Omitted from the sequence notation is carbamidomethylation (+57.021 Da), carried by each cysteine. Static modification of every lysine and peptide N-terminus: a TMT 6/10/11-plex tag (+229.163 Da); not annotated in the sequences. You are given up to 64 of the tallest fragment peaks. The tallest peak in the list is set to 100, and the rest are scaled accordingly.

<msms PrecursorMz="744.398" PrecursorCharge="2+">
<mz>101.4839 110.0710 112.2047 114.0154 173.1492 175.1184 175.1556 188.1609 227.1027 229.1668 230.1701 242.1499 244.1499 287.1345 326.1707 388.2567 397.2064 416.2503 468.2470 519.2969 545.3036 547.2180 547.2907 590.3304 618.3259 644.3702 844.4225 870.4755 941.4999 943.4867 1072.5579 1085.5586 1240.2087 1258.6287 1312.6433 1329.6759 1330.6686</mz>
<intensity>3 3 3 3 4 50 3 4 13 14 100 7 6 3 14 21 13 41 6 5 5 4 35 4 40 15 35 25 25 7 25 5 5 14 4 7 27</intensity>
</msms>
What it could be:
  WMAPEVAAVER, probability 99%
Formula: C64[13C]4H107N16[15N]O18S
Matched intensity: 83%
Backbone bonds with an ion: 7 of 10
Measured neutral mass: 1486.781 Da
Peptide ends: one end was not made by the enzyme
Order not fixed by the main ion series: P4-E5, V9-E10
Explained peaks: [(175.1184, "y1"), (545.3036, "y5"), (644.3702, "y6"), (870.4755, "y8"), (941.4999, "y9"), (1072.5579, "y10"), (416.2503, "b1"), (547.2907, "b2"), (618.3259, "b3"), (844.4225, "b5"), (943.4867, "b6"), (1085.5586, "b8"), (287.1345, "y2-NH3"), (388.2567, "a1"), (519.2969, "a2"), (590.3304, "a3"), (227.1027, "PE internal"), (242.1499, "VAA internal"), (326.1707, "PEV internal"), (397.2064, "APEV internal"), (468.2470, "PEVAA internal"), (230.1701, "intact tag")]

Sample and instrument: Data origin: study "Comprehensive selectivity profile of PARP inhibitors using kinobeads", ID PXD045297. The sample comes from Homo sapiens. Kinobeads competition pull-down with PARP inhibitors (olaparib, talazoparib, niraparib) in a lysate mix of human cell lines and placenta, in a 9-point dose-response with TMT quantification. The aim is to find kinase off-targets of each inhibitor. Proteins were digested with trypsin.